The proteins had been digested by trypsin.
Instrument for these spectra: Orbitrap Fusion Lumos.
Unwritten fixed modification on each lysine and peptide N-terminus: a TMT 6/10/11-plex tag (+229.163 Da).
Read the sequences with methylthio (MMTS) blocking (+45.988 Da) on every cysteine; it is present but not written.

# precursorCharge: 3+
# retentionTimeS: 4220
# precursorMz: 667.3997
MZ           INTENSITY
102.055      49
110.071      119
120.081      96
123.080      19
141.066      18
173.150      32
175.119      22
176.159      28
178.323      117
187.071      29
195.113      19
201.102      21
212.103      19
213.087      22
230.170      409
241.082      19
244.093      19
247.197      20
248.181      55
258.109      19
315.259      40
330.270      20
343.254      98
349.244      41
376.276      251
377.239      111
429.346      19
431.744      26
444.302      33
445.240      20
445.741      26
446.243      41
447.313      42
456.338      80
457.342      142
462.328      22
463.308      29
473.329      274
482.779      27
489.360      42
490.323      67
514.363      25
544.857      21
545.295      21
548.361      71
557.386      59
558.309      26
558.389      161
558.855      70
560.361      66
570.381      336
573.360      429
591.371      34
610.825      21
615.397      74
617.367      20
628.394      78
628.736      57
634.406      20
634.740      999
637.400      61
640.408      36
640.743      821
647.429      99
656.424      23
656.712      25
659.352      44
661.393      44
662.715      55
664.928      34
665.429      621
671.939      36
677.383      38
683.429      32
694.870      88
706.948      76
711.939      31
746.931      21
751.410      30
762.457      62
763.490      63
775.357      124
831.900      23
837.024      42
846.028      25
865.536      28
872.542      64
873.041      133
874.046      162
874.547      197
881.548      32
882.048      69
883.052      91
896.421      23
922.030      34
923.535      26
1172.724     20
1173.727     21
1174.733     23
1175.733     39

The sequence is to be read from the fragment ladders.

The 3+ precursor at m/z 667.3997 corresponds to a neutral mass of 1999.177 Da.

Take water plus a proton (19.018) as the start and read the y series from the C-terminus:
y1 376.276: +357.258 = K(+229.16)
y2 447.313: +71.037 = A
y3 548.361: +101.048 = T
y4 647.429: +99.068 = V
y5 762.457: +115.028 = D
Beyond the last y ion, up to the whole peptide (MH+): 1237.73 = a stretch that the mass alone does not identify

Here is the b series, read from the N-terminus and starting from a proton (1.007):
b1 377.239: +376.232 = F with the terminal +229.16
b2 490.323: +113.084 = L/I

Between the cleavages of b 490.323 and y 762.457, by the precursor mass: 748.41 = a stretch that the mass alone does not identify

Together the steps give FL(748.41 Da)DVTAK, with each open stretch written as its mass. L = Leu or Ile.

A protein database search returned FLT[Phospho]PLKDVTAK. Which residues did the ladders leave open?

T[Phospho]PLK[TMT6plex] weighs 748.409, for the gap of 748.41.
Whole peptide: calculated 1999.173 Da, measured 1999.177.

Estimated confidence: high, 99%
Interpreted peaks: [(120.081, "F immonium"), (230.170, "whole tag"), (349.244, "a(1)"), (376.276, "y(1)"), (377.239, "b(1)"), (447.313, "y(2)"), (462.328, "a(2)"), (490.323, "b(2)"), (548.361, "y(3)"), (560.361, "y(6)++"), (573.360, "b(3)-H3PO4"), (628.394, "b(7)-H3PO4++"), (634.740, "p-H3PO4+++"), (647.429, "y(4)"), (656.424, "y(8)-H2O++"), (661.393, "p-H2O+++"), (665.429, "y(8)++"), (677.383, "b(7)++"), (683.429, "PLKD internal"), (706.948, "y(9)-H3PO4++"), (746.931, "y(9)-H2O++"), (762.457, "y(5)"), (763.490, "y(10)-H3PO4++")]